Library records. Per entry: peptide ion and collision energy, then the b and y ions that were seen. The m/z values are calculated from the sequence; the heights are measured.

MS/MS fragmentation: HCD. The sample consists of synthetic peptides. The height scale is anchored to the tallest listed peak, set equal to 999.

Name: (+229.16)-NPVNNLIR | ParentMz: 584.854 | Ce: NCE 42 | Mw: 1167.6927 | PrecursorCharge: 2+
M/Z	relative abundance	label
175.119	769	y1+
288.203	90	y2+
344.213	999	b1+
401.287	70	y3+
413.251	20	y7++
441.266	160	b2+
515.330	70	y4+
540.334	310	b3+
629.373	110	y5+
654.377	380	b4+
728.441	70	y6+
768.420	509	b5+
825.494	420	y7+
881.504	90	b6+

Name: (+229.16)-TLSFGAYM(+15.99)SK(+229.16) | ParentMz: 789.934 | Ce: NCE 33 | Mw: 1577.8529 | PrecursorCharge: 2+
M/Z	relative abundance	label
331.218	999	b1+
376.276	579	y1+
444.302	919	b2+
463.308	569	y2+
531.334	859	b3+
610.343	110	y3+
678.402	450	b4+
735.424	480	b5+
773.406	170	y4+
806.461	709	b6+
844.444	90	y5+
901.465	210	y6+
969.524	440	b7+
1048.533	90	y7+
1116.560	80	b8+
1135.566	220	y8+
1248.650	100	y9+

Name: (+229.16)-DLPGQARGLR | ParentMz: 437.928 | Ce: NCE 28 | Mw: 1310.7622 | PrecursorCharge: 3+
M/Z	relative abundance	label
175.119	250	y1+
251.166	10	y4++
286.685	40	y5++
345.197	250	b1+
350.714	20	y6++
379.225	10	y7++
427.751	160	y8++
458.281	619	b2+
484.293	999	y9++
512.790	50	b8++
555.334	330	b3+
569.333	240	b9++
612.355	110	b4+
740.414	90	b5+

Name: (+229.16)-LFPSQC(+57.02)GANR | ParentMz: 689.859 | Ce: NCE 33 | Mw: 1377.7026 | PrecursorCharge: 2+
M/Z	relative abundance	label
175.119	290	y1+
289.162	40	y2+
343.254	999	b1+
417.220	70	y4+
445.201	60	y8++
490.323	849	b2+
518.735	70	y9++
577.251	60	y5+
674.407	80	b4+
705.310	40	y6+
792.342	80	y7+
802.466	130	b5+
889.394	969	y8+
962.497	80	b6+
1036.463	589	y9+
1090.555	90	b8+
1204.598	110	b9+

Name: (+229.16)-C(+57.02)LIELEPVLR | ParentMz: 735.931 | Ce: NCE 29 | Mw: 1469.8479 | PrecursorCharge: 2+
M/Z	relative abundance	label
175.119	333	y1+
390.201	333	b1+
484.324	943	y4+
503.285	222	b2+
616.369	222	b3+
726.451	333	y6+
745.412	333	b4+
855.493	166	y7+
858.496	278	b5+
968.578	278	y8+
987.538	999	b6+
1081.662	278	y9+
1296.744	111	b9+

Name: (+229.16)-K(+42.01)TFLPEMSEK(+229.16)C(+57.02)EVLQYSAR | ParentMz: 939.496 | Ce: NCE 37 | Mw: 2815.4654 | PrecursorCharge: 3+
M/Z	relative abundance	label
175.119	589	y1+
246.156	100	y2+
333.188	150	y3+
400.276	999	b1+
496.251	140	y4+
501.323	539	b2+
624.310	140	y5+
648.392	819	b3+
737.394	160	y6+
741.900	110	y10++
761.476	789	b4+
806.422	40	y11++
836.462	140	y7+
846.476	80	b10++
915.458	70	y13++
926.491	50	b11++
965.505	80	y8+
987.571	140	b6+
991.012	70	b12++
1028.506	110	y15++
1040.547	50	b13++
1118.612	40	b7+
1125.536	110	y9+

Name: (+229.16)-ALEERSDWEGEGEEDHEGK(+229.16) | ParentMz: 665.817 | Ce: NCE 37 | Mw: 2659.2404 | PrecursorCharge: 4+
M/Z	relative abundance	label
301.207	60	b1+
350.203	390	y4++
376.276	100	y1+
407.716	180	y5++
414.291	60	b2+
414.742	60	b5++
433.297	999	y2+
472.238	60	y6++
515.772	579	b7++
543.334	210	b3+
562.340	819	y3+
565.270	90	y8++
608.812	50	b8++
629.791	20	y9++
658.302	170	y10++
663.631	20	y15+++
672.377	50	b4+
673.333	170	b9++
699.399	100	y4+
700.310	180	b16+++
701.844	90	b10++
706.645	120	y16+++
722.823	30	y11++
743.324	110	b17+++
762.331	10	b18+++
766.365	190	b11++
794.876	130	b12++
814.426	50	y5+
815.863	80	y12++
859.397	230	b13++
923.918	160	b14++
981.432	649	b15++
1030.537	30	b7+

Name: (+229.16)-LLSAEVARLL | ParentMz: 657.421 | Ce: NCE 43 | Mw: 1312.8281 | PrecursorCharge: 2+
M/Z	relative abundance	label
132.102	40	y1+
245.186	150	y2+
343.254	979	b1+
386.240	10	y7++
401.287	120	y3+
456.338	380	b2+
472.324	90	y4+
535.332	380	b8++
543.370	290	b3+
571.393	310	y5+
591.874	40	b9++
614.407	350	b4+
700.435	60	y6+
743.450	999	b5+
771.472	100	y7+
842.518	270	b6+
858.504	360	y8+
913.556	150	b7+
971.588	350	y9+

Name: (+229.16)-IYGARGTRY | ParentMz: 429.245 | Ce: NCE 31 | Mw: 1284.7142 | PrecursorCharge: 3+
M/Z	relative abundance	label
182.081	130	y1+
338.182	70	y2+
343.254	559	b1+
362.198	30	y6++
390.709	150	y7++
395.742	190	b5++
424.253	40	b6++
439.230	70	y3+
472.241	330	y8++
474.777	170	b7++
496.251	759	y4+
506.318	280	b2+
563.339	999	b3+
634.376	330	b4+
780.411	30	y7+

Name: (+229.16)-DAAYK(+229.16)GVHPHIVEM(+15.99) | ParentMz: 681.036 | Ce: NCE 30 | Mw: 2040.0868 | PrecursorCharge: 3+
M/Z	relative abundance	label
166.053	80	y1+
295.096	40	y2+
345.197	80	b1+
394.164	30	y3+
416.234	10	b2+
487.271	20	b3+
504.300	40	b5++
507.248	20	y4+
532.811	70	b6++
582.345	350	b7++
644.307	20	y5+
650.874	999	b8++
699.401	30	b9++
741.360	80	y6+
767.930	120	b10++
824.472	40	b11++
874.006	30	b12++
938.528	10	b13++
1163.682	20	b7+

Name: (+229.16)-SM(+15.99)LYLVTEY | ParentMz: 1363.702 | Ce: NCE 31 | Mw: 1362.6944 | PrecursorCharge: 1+
M/Z	relative abundance	label
311.124	17	y2+
317.202	293	b1+
464.238	396	b2+
577.322	551	b3+
740.385	999	b4+
853.469	879	b5+
952.538	396	b6+
1053.585	86	b7+
1182.628	34	b8+

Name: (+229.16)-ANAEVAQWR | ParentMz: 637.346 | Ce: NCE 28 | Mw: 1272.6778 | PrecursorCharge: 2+
M/Z	relative abundance	label
175.119	739	y1+
301.207	549	b1+
361.198	140	y2+
415.250	250	b2+
486.287	170	b3+
489.257	90	y3+
560.294	100	y4+
615.330	999	b4+
659.362	420	y5+
714.398	569	b5+
785.435	470	b6+
788.405	110	y6+
859.442	140	y7+
913.494	569	b7+
973.485	320	y8+
1099.573	100	b8+

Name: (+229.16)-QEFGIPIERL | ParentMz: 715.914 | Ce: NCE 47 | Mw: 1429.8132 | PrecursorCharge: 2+
M/Z	relative abundance	label
132.102	60	y1+
288.203	440	y2+
358.229	669	b1+
417.246	90	y3+
487.271	619	b2+
530.330	10	y4+
627.382	180	y5+
634.340	270	b3+
691.361	999	b4+
740.466	20	y6+
797.488	40	y7+
804.445	280	b5+
901.498	10	b6+
944.556	70	y8+
1073.599	30	y9+

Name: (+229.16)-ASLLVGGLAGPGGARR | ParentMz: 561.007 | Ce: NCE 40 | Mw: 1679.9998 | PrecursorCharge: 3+
M/Z	relative abundance	label
175.119	340	y1+
230.143	20	y4++
301.207	90	b1+
307.180	240	y6++
331.220	10	y2+
335.691	250	y7++
371.209	180	y8++
388.239	220	b2+
427.751	40	y9++
456.262	80	y10++
459.279	20	y4+
484.773	70	y11++
501.323	719	b3+
516.300	60	y5+
534.307	40	y12++
590.849	30	y13++
613.353	110	y6+
614.407	999	b4+
647.391	20	y14++
670.374	180	y7+
690.907	50	y15++
713.476	250	b5+
741.411	140	y8+
753.951	50	b15++
770.497	190	b6+
827.519	759	b7+
854.495	20	y9+
911.517	70	y10+
940.603	90	b8+
968.538	110	y11+
1011.640	40	b9+
1067.607	40	y12+
1068.661	40	b10+
1180.691	10	y13+